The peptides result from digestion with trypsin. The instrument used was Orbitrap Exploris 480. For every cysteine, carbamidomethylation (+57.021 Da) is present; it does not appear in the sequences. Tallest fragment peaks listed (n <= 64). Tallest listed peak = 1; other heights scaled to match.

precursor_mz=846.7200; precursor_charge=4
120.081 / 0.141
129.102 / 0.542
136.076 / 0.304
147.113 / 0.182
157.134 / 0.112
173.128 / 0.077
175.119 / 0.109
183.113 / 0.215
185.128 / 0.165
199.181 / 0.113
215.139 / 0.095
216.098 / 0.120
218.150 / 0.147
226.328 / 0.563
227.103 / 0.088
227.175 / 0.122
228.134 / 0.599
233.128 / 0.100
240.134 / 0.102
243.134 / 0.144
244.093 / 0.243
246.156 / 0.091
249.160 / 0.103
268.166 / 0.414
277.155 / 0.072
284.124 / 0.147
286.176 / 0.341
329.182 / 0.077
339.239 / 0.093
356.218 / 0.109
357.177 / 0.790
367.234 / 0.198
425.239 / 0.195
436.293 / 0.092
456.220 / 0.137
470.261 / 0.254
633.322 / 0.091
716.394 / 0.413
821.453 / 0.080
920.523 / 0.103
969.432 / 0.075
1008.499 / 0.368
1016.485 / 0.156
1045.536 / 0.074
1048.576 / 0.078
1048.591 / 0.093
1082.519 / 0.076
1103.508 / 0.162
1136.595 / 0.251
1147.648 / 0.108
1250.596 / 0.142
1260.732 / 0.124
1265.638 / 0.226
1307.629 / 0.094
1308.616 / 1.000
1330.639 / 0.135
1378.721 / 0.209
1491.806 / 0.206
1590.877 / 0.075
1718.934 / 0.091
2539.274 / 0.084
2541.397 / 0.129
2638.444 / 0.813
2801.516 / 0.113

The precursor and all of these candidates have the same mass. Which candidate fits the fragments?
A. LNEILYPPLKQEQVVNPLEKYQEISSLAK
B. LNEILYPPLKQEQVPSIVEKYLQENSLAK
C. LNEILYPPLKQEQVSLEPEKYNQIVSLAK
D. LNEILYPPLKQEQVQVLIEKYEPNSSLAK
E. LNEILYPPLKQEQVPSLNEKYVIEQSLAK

Best fit: D

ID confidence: secure
Ion assignments:
y1-H2O	129.102
imm. Y	136.076
y1	147.113
internal LA-CO	157.134
internal LA	185.128
internal IL-CO	199.181
internal EI-CO	215.139
internal NE-CO	216.098
y2	218.150
internal EP	227.103
internal IL	227.175
b2	228.134
internal EI	243.134
internal NE	244.093
internal LY-CO	249.160
internal LY	277.155
a3	329.182
internal PLK	339.239
internal EIL	356.218
b3	357.177
internal PPLK	436.293
b4	470.261
y11 2+	633.322
y7	716.394
y9	1008.499
y10	1136.595
y11	1265.638
y12	1378.721
y13	1491.806
y14	1590.877
y15	1718.934
y22	2541.397
y23	2638.444
y24	2801.516